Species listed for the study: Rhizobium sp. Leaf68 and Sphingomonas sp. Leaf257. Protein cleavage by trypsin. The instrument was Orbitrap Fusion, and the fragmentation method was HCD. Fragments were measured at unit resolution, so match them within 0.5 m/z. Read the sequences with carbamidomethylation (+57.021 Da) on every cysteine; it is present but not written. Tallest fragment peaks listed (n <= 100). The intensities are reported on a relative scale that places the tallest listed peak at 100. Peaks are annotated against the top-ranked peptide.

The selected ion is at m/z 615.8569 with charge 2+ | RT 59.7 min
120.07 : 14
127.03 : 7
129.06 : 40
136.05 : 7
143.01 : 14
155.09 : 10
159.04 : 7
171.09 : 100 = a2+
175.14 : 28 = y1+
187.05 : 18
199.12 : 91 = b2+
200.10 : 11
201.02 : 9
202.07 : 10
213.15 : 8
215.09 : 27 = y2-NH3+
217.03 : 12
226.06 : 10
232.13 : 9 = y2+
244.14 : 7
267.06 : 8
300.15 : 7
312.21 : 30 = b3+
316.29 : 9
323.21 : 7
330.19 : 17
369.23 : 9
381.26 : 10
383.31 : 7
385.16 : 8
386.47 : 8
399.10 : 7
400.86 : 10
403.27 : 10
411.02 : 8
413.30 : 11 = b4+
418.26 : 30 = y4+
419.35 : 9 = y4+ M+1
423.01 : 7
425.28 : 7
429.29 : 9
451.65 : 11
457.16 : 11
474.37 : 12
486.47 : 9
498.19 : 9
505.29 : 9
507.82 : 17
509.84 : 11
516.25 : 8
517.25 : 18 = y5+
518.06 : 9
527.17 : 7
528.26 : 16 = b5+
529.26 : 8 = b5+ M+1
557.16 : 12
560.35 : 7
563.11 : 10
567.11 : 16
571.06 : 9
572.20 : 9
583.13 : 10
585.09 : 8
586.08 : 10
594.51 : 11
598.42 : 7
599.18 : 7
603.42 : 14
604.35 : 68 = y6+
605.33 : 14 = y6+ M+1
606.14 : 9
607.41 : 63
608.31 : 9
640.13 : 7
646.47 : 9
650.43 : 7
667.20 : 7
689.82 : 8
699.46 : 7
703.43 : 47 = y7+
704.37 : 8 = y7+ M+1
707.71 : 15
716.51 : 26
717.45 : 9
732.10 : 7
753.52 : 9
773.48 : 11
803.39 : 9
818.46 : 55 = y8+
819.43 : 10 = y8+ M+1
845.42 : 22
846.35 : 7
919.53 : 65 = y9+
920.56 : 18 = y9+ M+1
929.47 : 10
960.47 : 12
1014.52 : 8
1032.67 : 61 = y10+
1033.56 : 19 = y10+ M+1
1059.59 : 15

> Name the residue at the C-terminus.
It is arginine (R).

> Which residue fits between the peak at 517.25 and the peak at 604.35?
Spacing 87.10 -> serine (S), residue mass 87.03.

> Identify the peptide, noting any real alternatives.
VVLTDVSVSVGR
Estimated confidence: very strong, 99%
Other contenders: none

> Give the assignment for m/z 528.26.
m/z 528.26 is due to b5+, that is, the first 5 residues (VVLTD), charge 1+.